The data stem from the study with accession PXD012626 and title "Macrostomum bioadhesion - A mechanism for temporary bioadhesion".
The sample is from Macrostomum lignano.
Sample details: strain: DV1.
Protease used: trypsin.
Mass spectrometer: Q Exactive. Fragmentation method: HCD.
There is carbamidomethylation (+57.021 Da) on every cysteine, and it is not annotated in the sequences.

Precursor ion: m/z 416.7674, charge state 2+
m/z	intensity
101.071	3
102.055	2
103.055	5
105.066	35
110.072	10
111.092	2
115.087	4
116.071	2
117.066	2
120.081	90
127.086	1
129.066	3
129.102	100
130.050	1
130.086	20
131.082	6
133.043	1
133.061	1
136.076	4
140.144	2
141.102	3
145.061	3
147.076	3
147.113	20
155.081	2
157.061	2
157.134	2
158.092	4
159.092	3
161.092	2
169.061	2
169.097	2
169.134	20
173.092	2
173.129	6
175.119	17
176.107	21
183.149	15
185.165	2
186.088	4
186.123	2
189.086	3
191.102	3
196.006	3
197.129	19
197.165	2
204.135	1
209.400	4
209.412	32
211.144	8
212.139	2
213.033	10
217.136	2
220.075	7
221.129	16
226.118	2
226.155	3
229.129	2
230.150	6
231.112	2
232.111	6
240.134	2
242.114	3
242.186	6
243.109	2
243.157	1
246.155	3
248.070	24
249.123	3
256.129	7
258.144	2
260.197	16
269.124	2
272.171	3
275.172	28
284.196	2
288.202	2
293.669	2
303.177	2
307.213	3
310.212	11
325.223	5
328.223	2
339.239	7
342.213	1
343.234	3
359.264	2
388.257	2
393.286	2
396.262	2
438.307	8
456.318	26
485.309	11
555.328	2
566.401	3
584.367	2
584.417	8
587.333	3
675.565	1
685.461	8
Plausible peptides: {"FTKPVLK": 0.99}
Calculated monoisotopic mass: 831.5218 Da | Intensity explained: 44% | Bonds covered: 6 of 6 | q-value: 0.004 | Neutral mass: 831.520 Da | Residues whose order the peaks leave open: none
Fragment annotation: 129.102 = y1-H2O | 120.081 = F immonium | 456.318 = y4 | 147.113 = y1 | 130.086 = y1-NH3 | 221.129 = a2 | 260.197 = y2 | 310.212 = internal-PVL | 685.461 = y6 | 584.417 = y5 | 438.307 = y4-H2O | 242.186 = y2-H2O | 325.223 = internal-KPV | 343.234 = y6++ | 249.123 = b2 | 359.264 = y3 | 284.196 = y5-NH3++ | 231.112 = b2-H2O | 555.328 = b5-H2O